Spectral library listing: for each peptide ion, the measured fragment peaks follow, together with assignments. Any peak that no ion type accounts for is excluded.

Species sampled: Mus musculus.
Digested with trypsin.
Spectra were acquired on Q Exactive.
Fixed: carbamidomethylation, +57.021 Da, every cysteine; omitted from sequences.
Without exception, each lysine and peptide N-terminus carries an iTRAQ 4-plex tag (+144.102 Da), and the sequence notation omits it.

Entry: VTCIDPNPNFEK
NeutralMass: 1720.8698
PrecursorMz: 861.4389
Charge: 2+
mz_array: [120.081,145.109,184.108,212.103,216.182,244.177,262.085,291.214,327.215,345.225,359.172,389.149,402.246,420.257,423.197,477.261,487.245,488.212,490.197,505.256,567.326,590.348,618.341,664.342,681.369,715.350,733.367,760.411,761.398,778.422,875.438,892.464,944.466,971.502,972.492,989.517,1104.545]
intensity_array: [0.04,0.70,0.07,0.37,0.24,0.29,0.12,0.68,0.06,0.14,0.12,0.07,0.18,0.30,0.04,0.20,0.07,0.08,0.06,0.32,0.35,0.08,0.09,0.09,0.12,0.04,0.48,0.14,0.08,1.00,0.07,0.11,0.06,0.04,0.10,0.46,0.06]
ann: ["imm. F","whole tag","internal PN-28","internal PN","a1","b1","internal TC","y1","b2-18","b2","internal PNF","internal CID","y2-18","y2","internal PNPN","a3","b3-18","internal PNFE","internal TCID","b3","y3","a4","b4","y4-17","y4","b5-18","b5","y5-18","y5-17","y5","y6-17","y6","b7","y7-18","y7-17","y7","y8"]
Match probability: 0.99